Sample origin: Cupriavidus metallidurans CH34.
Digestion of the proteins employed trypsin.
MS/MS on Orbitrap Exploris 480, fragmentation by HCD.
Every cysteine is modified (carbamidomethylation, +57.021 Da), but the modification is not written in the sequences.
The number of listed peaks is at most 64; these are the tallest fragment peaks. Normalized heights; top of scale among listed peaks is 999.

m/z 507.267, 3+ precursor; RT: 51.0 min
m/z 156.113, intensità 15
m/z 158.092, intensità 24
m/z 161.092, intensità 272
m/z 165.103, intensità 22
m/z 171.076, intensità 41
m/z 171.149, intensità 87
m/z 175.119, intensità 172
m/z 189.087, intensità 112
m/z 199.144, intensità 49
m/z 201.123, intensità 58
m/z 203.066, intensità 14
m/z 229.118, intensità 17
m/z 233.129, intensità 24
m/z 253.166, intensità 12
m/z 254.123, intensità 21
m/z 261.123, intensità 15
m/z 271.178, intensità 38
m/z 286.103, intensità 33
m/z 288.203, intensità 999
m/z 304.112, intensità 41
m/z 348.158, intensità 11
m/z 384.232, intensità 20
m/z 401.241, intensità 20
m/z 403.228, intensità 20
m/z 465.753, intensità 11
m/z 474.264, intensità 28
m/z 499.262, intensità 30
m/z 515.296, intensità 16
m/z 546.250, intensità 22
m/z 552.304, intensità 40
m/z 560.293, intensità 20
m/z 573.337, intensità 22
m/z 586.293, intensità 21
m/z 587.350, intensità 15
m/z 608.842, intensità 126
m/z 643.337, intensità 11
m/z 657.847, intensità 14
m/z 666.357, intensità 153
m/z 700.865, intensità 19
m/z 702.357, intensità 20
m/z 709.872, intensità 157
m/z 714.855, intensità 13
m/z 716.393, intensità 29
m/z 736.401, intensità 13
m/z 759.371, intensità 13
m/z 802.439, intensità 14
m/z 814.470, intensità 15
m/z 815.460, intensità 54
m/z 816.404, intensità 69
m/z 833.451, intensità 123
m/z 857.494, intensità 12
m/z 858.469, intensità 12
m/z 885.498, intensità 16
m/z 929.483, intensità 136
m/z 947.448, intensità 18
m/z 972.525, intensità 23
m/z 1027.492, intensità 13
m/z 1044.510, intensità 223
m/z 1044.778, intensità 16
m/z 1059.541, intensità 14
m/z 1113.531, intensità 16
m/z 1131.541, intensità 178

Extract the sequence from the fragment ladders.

For the precursor at m/z 507.267 in charge state 3+, the neutral mass is 1518.779 Da.

y series from the C-terminal end, starting value H2O + H+ (19.018):
y1 175.119: +156.101 = R
y2 288.203: +113.084 = L/I
y3 403.228: +115.025 = D
y4 474.264: +71.036 = A
y5 573.337: +99.073 = V
y6 736.401: +163.064 = Y
y7 833.451: +97.050 = P
From the last y ion to the intact peptide (MH+): 686.34 = a gap, not read here

b series, N-terminal residue first, counted from a proton (1.007):
b2 189.087: +188.080 = maybe G + M, or S + T; order not shown
b3 304.112: +115.025 = D
b? 947.448: +643.336 = a gap, not read here

From b 304.112, y 833.451 and the neutral mass: 383.23 = a gap, not read here

These steps get as far as {188.080}D{383.23}PYVADLR, leaving the gaps open. L stands for leucine or isoleucine, which have the same mass.

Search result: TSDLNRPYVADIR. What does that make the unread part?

Gap 188.080 -> TS (188.080)
Gap 383.23 -> LNR (383.228)
Total: 1518.779 Da calculated, 1518.779 Da from the precursor.

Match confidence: 0.99
Peak identities: [(175.119, "y(1) +R"), (288.203, "y(2) +I"), (403.228, "y(3) +D"), (474.264, "y(4) +A"), (573.337, "y(5) +V"), (736.401, "y(6) +Y"), (833.451, "y(7) +P"), (552.304, "y(9)++ +NR"), (608.842, "y(10)++ +L"), (666.357, "y(11)++ +D"), (709.872, "y(12)++ +S"), (189.087, "b(2) +TS"), (304.112, "b(3) +D"), (947.448, "b(8)"), (158.092, "y(1)-NH3"), (271.178, "y(2)-NH3"), (972.525, "y(8)-NH3"), (657.847, "y(11)-NH3++"), (700.865, "y(12)-H2O++"), (171.076, "b(2)-H2O"), (286.103, "b(3)-H2O"), (161.092, "a(2)"), (201.123, "DL-CO internal"), (203.066, "SD internal"), (229.118, "DL internal"), (233.129, "PY-CO internal"), (261.123, "PY internal"), (384.232, "LNR internal"), (499.262, "DLNR internal")]